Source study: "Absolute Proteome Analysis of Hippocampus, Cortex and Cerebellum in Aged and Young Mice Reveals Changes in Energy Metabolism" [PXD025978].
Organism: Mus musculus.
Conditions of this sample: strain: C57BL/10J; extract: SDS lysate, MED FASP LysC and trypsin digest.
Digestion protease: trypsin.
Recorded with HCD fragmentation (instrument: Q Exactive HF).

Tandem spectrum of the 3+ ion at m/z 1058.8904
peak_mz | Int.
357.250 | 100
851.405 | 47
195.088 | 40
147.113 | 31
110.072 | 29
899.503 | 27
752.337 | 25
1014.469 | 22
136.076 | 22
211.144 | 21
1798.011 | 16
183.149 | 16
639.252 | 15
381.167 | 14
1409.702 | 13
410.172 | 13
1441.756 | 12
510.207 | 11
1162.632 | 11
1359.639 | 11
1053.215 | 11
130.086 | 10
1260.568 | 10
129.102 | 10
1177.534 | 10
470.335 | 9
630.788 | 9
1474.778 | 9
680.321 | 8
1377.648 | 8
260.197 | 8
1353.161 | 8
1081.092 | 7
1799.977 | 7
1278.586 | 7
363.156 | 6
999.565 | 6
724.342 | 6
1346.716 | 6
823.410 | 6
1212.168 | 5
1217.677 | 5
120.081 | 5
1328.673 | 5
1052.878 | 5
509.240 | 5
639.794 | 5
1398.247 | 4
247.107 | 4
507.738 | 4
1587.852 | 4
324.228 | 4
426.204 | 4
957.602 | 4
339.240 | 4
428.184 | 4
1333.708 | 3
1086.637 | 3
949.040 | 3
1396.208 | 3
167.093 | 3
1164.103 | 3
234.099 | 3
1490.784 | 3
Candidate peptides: {"HGWEELVYYTVPLIQEMESRIMIPLK": "99%"}
Chemical formula: C147H228N34O40S2 | Monoisotopic mass: 3173.6294 Da | Cleavages seen: 19 of 25 | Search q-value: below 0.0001 | Protein match: Protein NipSnap homolog 2 (Nipsnap2, O55126) | Residues: 251-276
Marked peaks:
| m/z | ion |
|---|---|
| 147.113 | y1 +K |
| 260.197 | y2 +L |
| 357.250 | y3 +P |
| 470.335 | y4 +I |
| 1086.637 | y9 |
| 1217.677 | y10 +M |
| 1346.716 | y11 +E |
| 1474.778 | y12 +Q |
| 1587.852 | y13 +I |
| 1798.011 | y15 +PL |
| 899.503 | y15^2 |
| 949.040 | y16^2 +V |
| 999.565 | y17^2 +T |
| 1081.092 | y18^2 +Y |
| 1162.632 | y19^2 +Y |
| 1212.168 | y20^2 +V |
| 1490.784 | y24^2 |
| 195.088 | b2 +HG |
| 381.167 | b3 +W |
| 510.207 | b4 +E |
| 639.252 | b5 +E |
| 752.337 | b6 +L |
| 851.405 | b7 +V |
| 426.204 | b7^2 |
| 1014.469 | b8 +Y |
| 507.738 | b8^2 |
| 1177.534 | b9 +Y |
| 1278.586 | b10 +T |
| 639.794 | b10^2 |
| 1377.648 | b11 +V |
| 1353.161 | b22^2 |
| 1409.702 | b23^2 +I |
| 129.102 | y1-H2O |
| 130.086 | y1-NH3 |
| 339.240 | y3-H2O |
| 363.156 | b3-H2O |
| 1260.568 | b10-H2O |
| 630.788 | b10-H2O^2 |
| 1359.639 | b11-H2O |
| 680.321 | b11-H2O^2 |
| 167.093 | a2 |
| 724.342 | a6 |
| 823.410 | a7 |
| 1052.878 | prec-H2O^3 |
| 1053.215 | prec-NH3^3 |
| 183.149 | int(PL-CO) |
| 211.144 | int(PL) |
| 324.228 | int(PLI) |
| 410.172 | int(YYT-H2O) |
| 428.184 | int(YYT) |
| 110.072 | immonium H |
| 136.076 | immonium Y |